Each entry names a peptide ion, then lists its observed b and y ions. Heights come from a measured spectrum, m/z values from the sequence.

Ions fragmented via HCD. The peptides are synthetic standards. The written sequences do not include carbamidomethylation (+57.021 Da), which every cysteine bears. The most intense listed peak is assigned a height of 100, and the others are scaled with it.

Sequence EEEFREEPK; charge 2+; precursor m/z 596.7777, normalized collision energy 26
147.113 [4] <y1>
244.166 [87] <y2>
259.092 [6] <b2>
373.208 [2] <y3>
388.135 [2] <b3>
403.214 [6] <y6++>
467.735 [13] <y7++>
475.199 [1] <b7++>
502.251 [3] <y4>
523.725 [1] <b8++>
532.256 [13] <y8++>
658.352 [3] <y5>
691.305 [4] <b5>
805.420 [8] <y6>
820.347 [9] <b6>
934.463 [13] <y7>
949.390 [100] <b7>
1046.443 [1] <b8>
1063.505 [1] <y8>

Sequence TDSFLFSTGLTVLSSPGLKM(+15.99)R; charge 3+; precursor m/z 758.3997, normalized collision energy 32
175.119 [19] <y1>
217.082 [69] <b2>
304.114 [58] <b3>
359.207 [13] <y6++>
451.182 [23] <b4>
564.266 [20] <b5>
602.840 [18] <y11++>
687.892 [23] <y13++>
717.408 [80] <y6>
738.416 [44] <y14++>
781.932 [59] <y15++>
804.440 [44] <y7>
855.466 [98] <y16++>
891.472 [100] <y8>
912.008 [27] <y17++>
1004.556 [86] <y9>
1103.624 [28] <y10>
1204.672 [55] <y11>
1374.777 [13] <y13>

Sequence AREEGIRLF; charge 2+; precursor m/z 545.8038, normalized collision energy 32
166.086 [31] <y1>
228.146 [14] <b2>
279.170 [18] <y2>
357.188 [10] <b3>
406.722 [100] <b7++>
435.271 [12] <y3>
463.264 [20] <b8++>
486.231 [23] <b4>
510.285 [8] <y8++>
543.252 [21] <b5>
548.355 [5] <y4>
605.377 [55] <y5>
656.336 [25] <b6>
734.420 [33] <y6>
863.462 [82] <y7>

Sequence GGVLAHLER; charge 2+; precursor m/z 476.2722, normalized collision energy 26
115.050 [1] <b2>
175.119 [11] <y1>
214.119 [45] <b3>
277.656 [16] <y4++>
304.162 [9] <y2>
313.174 [18] <y5++>
327.203 [14] <b4>
369.716 [52] <y6++>
398.240 [7] <b5>
417.246 [21] <y3>
419.251 [15] <y7++>
447.761 [7] <y8++>
535.299 [7] <b6>
554.305 [68] <y4>
625.342 [100] <y5>
648.383 [5] <b7>
738.426 [50] <y6>
777.425 [5] <b8>

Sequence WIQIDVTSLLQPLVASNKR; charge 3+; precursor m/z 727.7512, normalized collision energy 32
175.119 [30] <y1>
300.171 [9] <b2>
428.229 [12] <b3>
442.769 [20] <y8++>
504.289 [9] <y4>
541.313 [4] <b4>
575.326 [18] <y5>
663.399 [5] <y12++>
674.394 [16] <y6>
713.922 [7] <y13++>
787.478 [6] <y7>
820.970 [8] <y15++>
877.512 [4] <y16++>
884.531 [100] <y8>
1012.590 [28] <y9>
1056.572 [4] <b9>
1125.674 [17] <y10>
1238.758 [6] <y11>
1325.790 [6] <y12>
1426.838 [5] <y13>

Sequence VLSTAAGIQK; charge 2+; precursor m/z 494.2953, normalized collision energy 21
147.113 [2] <y1>
213.160 [49] <b2>
275.171 [2] <y2>
300.192 [6] <b3>
344.703 [1] <y7++>
388.219 [4] <y8++>
401.239 [1] <b4>
444.761 [4] <y9++>
445.277 [5] <y4>
472.277 [2] <b5>
516.314 [9] <y5>
543.314 [1] <b6>
587.351 [9] <y6>
600.335 [1] <b7>
688.399 [10] <y7>
713.419 [1] <b8>
775.431 [100] <y8>
841.478 [1] <b9>
888.515 [7] <y9>

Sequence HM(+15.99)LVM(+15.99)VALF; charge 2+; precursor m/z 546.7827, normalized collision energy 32
166.086 [56] <y1>
249.131 [8] <b4++>
279.170 [30] <y2>
285.102 [11] <b2>
322.648 [100] <b5++>
372.183 [16] <b6++>
398.186 [5] <b3>
407.701 [9] <b7++>
497.254 [32] <b4>
644.289 [94] <b5>
743.358 [81] <b6>
814.395 [71] <b7>
927.479 [11] <b8>

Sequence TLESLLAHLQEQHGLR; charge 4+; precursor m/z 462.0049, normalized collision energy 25
175.119 [4] <y1>
215.139 [66] <b2>
241.645 [7] <y4++>
288.203 [2] <y2>
305.675 [4] <y5++>
344.182 [4] <b3>
345.224 [13] <y3>
370.196 [2] <y6++>
373.200 [13] <y9+++>
396.879 [10] <y10+++>
434.225 [4] <y7++>
434.574 [17] <y11+++>
472.269 [23] <y12+++>
482.283 [17] <y4>
490.767 [15] <y8++>
501.279 [61] <y13+++>
544.294 [100] <y14+++>
544.298 [100] <b5>
559.297 [46] <y9++>
581.988 [16] <y15+++>
594.815 [75] <y10++>
610.342 [3] <y5>
651.357 [62] <y11++>
707.899 [33] <y12++>
739.385 [7] <y6>
751.415 [39] <y13++>
815.937 [7] <y14++>
867.443 [7] <y7>
980.527 [5] <y8>

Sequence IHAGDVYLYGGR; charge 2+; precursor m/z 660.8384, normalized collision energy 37
175.119 [7] <y1>
232.140 [2] <y2>
251.150 [67] <b2>
289.162 [6] <y3>
322.187 [15] <b3>
379.209 [1] <b4>
452.225 [10] <y4>
494.236 [3] <b5>
565.309 [9] <y5>
593.304 [1] <b6>
604.296 [21] <y11++>
728.373 [15] <y6>
756.367 [2] <b7>
827.441 [39] <y7>
869.452 [1] <b8>
942.468 [7] <y8>
999.489 [50] <y9>
1070.526 [100] <y10>
1207.585 [2] <y11>

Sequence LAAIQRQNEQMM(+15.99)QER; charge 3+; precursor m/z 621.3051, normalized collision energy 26
175.119 [4] <y1>
185.128 [33] <b2>
256.166 [19] <b3>
290.131 [1] <y4++>
304.162 [1] <y2>
355.652 [2] <y5++>
369.250 [4] <b4>
432.220 [3] <y3>
512.780 [4] <b9++>
576.810 [1] <b10++>
579.255 [8] <y4>
642.330 [1] <b11++>
683.304 [11] <y10++>
710.296 [9] <y5>
715.848 [4] <b12++>
747.333 [41] <y11++>
781.468 [1] <b7>
803.875 [33] <y12++>
838.355 [8] <y6>
839.393 [100] <y13++>
874.912 [41] <y14++>
895.511 [1] <b8>
967.397 [1] <y7>
1024.553 [1] <b9>

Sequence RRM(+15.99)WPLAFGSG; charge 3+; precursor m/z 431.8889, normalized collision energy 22
163.071 [21] <y2>
220.093 [3] <y3>
367.161 [1] <y4>
428.734 [3] <b6++>
464.253 [27] <b7++>
537.787 [42] <b8++>
566.298 [100] <b9++>
609.814 [58] <b10++>